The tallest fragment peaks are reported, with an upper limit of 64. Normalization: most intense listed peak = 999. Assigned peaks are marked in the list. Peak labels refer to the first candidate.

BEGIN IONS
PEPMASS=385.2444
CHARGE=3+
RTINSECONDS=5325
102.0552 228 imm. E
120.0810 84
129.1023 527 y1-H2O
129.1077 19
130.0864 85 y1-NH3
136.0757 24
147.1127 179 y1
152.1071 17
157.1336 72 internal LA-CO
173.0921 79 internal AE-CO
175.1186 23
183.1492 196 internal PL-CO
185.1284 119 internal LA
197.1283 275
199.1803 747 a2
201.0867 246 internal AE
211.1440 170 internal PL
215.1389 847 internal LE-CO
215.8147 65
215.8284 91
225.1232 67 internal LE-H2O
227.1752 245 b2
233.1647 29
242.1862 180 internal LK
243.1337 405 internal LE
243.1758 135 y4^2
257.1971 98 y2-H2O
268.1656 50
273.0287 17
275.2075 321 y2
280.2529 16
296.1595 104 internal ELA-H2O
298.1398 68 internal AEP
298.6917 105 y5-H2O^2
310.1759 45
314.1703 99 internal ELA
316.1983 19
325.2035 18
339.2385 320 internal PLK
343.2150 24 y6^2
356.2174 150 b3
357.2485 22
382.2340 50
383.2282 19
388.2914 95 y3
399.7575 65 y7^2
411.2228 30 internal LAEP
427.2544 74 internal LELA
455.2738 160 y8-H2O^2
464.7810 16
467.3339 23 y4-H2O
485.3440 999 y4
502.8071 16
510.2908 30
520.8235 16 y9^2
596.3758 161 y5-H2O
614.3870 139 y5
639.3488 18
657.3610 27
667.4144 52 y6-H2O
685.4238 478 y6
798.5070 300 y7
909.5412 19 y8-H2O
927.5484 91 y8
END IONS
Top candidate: LLELAEPLKK (99%)
Mods: none | Formula: C54H96N12O15 | Precursor error: -0.4 ppm | Cleavages seen: 9 of 9 | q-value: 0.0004 | Neutral mass: 1152.711 Da

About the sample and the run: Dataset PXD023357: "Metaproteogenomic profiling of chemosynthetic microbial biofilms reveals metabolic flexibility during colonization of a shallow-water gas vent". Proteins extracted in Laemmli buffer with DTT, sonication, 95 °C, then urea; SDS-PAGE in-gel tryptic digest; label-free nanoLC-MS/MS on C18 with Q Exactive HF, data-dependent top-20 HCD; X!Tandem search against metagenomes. Conditions of this sample: organism: microbial mat metagenome (Epsilon- and Gammaproteobacteria); material: filamentous microbial biofilm; setting: shallow-water marine gas vent, about 3 m depth; extract: total protein, Laemmli buffer and urea, in-gel trypsin digest; method: label-free nanoLC-MS/MS, C18, Q Exactive HF, data-dependent acquisition. Cleavage enzyme: trypsin.